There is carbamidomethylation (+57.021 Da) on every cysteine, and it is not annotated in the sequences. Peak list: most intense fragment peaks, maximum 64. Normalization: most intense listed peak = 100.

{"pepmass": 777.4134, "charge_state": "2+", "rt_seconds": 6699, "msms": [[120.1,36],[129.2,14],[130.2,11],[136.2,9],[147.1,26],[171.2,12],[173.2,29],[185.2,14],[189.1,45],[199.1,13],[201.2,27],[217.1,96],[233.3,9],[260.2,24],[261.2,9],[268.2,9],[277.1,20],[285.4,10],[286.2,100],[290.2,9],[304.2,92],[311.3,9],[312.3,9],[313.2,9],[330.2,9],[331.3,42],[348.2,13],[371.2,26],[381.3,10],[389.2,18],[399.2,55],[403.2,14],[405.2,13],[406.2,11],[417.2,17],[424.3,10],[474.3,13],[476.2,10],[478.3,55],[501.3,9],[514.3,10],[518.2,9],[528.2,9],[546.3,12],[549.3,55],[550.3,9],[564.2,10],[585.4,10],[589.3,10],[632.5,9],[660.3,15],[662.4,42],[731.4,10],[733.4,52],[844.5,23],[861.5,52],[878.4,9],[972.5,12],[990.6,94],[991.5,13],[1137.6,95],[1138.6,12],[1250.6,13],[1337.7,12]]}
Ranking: {"SESLFEQALAFALK": "low", "SESIFEQALAFALK": "low"}
The I/L forms fit the peaks equally well.
Precursor neutral mass: 1552.812 Da
Explained peaks, assuming the first: 120.1 immonium F, 129.2 y_1-H2O, 147.1 y_1, 189.1 a_2, 199.1 b_2-H2O, 217.1 b_2, 260.2 y_2, 286.2 b_3-H2O, 304.2 b_3, 313.2 y_3-H2O, 331.3 y_3, 389.2 a_4, 399.2 b_4-H2O, 417.2 b_4, 478.3 y_4, 546.3 b_5-H2O, 549.3 y_5, 550.3 y_5 isotope, 564.2 b_5, 662.4 y_6, 733.4 y_7, 844.5 y_8-NH3, 861.5 y_8, 972.5 y_9-H2O, 990.6 y_9, 991.5 y_9 isotope, 1137.6 y_10, 1138.6 y_10 isotope, 1250.6 y_11, 1337.7 y_12

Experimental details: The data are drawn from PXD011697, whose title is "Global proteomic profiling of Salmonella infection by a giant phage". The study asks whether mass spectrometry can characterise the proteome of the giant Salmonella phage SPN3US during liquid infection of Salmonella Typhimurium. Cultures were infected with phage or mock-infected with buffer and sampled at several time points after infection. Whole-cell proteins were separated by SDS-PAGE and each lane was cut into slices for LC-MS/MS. Recorded for this sample: organism: Salmonella enterica serovar Typhimurium; material: cells; medium: M9CA medium with glucose. Protease used: trypsin. Spectrometer: Orbitrap Fusion Lumos. Fragment masses are of low resolution, good to about 0.5 m/z.